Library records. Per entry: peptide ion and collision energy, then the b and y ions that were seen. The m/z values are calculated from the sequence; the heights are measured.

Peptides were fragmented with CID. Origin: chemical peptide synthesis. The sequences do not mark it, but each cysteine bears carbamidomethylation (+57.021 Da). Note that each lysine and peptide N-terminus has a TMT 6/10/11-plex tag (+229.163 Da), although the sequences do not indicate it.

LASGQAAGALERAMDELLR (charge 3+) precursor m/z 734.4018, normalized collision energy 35
x=343.254 y=4 b1
x=401.287 y=4 y3
x=414.291 y=4 b2
x=501.323 y=2 b3
x=502.271 y=6 y8^2+
x=530.330 y=38 y4
x=558.345 y=2 b4
x=645.357 y=2 y5
x=658.853 y=1 y11^2+
x=677.886 y=3 b12^2+
x=686.403 y=6 b5
x=687.364 y=2 y12^2+
x=713.404 y=1 b13^2+
x=757.441 y=3 b6
x=758.401 y=2 y14^2+
x=776.397 y=2 y6
x=778.924 y=4 b14^2+
x=828.478 y=3 b7
x=836.438 y=100 b15^2+
x=847.434 y=5 y7
x=850.941 y=3 y16^2+
x=885.499 y=3 b8
x=894.457 y=6 y17^2+
x=900.959 y=24 b16^2+
x=929.976 y=16 y18^2+
x=956.536 y=4 b9
x=957.501 y=18 b17^2+
x=1014.043 y=14 b18^2+
x=1069.620 y=1 b10
x=1198.663 y=3 b11
x=1515.795 y=1 y14

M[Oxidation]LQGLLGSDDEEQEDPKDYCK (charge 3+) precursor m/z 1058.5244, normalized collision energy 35
x=376.276 y=3 y1
x=377.206 y=1 b1
x=490.290 y=1 b2
x=536.306 y=1 y2
x=586.331 y=1 y5^2+
x=618.348 y=2 b3
x=634.857 y=100 y6^2+
x=675.370 y=1 b4
x=692.371 y=5 y7^2+
x=699.370 y=17 y3
x=756.892 y=2 y8^2+
x=788.454 y=4 b5
x=814.397 y=5 y4
x=820.921 y=6 y9^2+
x=885.443 y=4 y10^2+
x=901.538 y=5 b6
x=949.964 y=15 y11^2+
x=958.559 y=3 b7
x=1007.477 y=24 y12^2+
x=1108.507 y=2 y14^2+
x=1137.018 y=5 y15^2+
x=1160.618 y=5 b9
x=1171.655 y=1 y5
x=1193.560 y=6 y16^2+
x=1238.102 y=18 b18^2+
x=1250.102 y=1 y17^2+
x=1268.707 y=7 y6
x=1275.645 y=5 b10
x=1278.612 y=4 y18^2+
x=1319.633 y=1 b19^2+
x=1342.642 y=2 y19^2+
x=1383.734 y=1 y7
x=1399.649 y=9 b20^2+
x=1533.730 y=2 b12
x=1790.832 y=1 b14
x=1905.859 y=26 b15

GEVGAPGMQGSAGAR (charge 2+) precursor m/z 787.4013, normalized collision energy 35
x=287.192 y=7 b1
x=303.178 y=2 y3
x=374.215 y=1 y4
x=389.187 y=2 y8^2+
x=416.234 y=44 b2
x=417.698 y=5 y9^2+
x=461.247 y=2 y5
x=466.224 y=1 y10^2+
x=501.743 y=2 y11^2+
x=515.303 y=21 b3
x=518.268 y=7 y6
x=572.324 y=48 b4
x=643.361 y=82 b5
x=644.309 y=19 y14^2+
x=646.327 y=6 y7
x=740.414 y=3 b6
x=777.367 y=3 y8
x=797.435 y=5 b7
x=834.389 y=6 y9
x=928.476 y=12 b8
x=931.441 y=100 y10
x=1002.479 y=13 y11
x=1056.535 y=10 b9
x=1059.500 y=51 y12
x=1113.556 y=4 b10
x=1158.568 y=28 y13
x=1200.588 y=4 b11
x=1271.625 y=4 b12
x=1287.611 y=6 y14
x=1328.647 y=3 b13
x=1399.684 y=8 b14

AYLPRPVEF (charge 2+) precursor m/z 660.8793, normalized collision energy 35
x=295.129 y=1 y2
x=301.207 y=14 b1
x=415.758 y=26 b5^2+
x=464.271 y=29 b2
x=491.250 y=10 y4
x=513.819 y=14 b7^2+
x=577.355 y=48 b3
x=578.340 y=100 b8^2+
x=647.351 y=1 y5
x=674.407 y=1 b4
x=744.404 y=27 y6
x=830.509 y=9 b5
x=857.488 y=12 y7
x=1020.551 y=25 y8

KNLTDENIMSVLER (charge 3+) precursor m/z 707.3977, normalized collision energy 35
x=351.239 y=9 b2^2+
x=407.781 y=14 b3^2+
x=458.305 y=14 b4^2+
x=515.818 y=100 b5^2+
x=516.314 y=32 y4
x=580.340 y=23 b6^2+
x=587.428 y=36 b1
x=603.346 y=14 y5
x=637.361 y=50 b7^2+
x=693.903 y=32 b8^2+
x=734.387 y=32 y6
x=759.424 y=23 b9^2+
x=802.940 y=14 b10^2+
x=847.471 y=9 y7
x=852.474 y=5 b11^2+
x=909.016 y=5 b12^2+
x=961.514 y=14 y8
x=973.537 y=41 b13^2+
x=1090.556 y=32 y9
x=1205.583 y=5 y10
x=1306.631 y=9 y11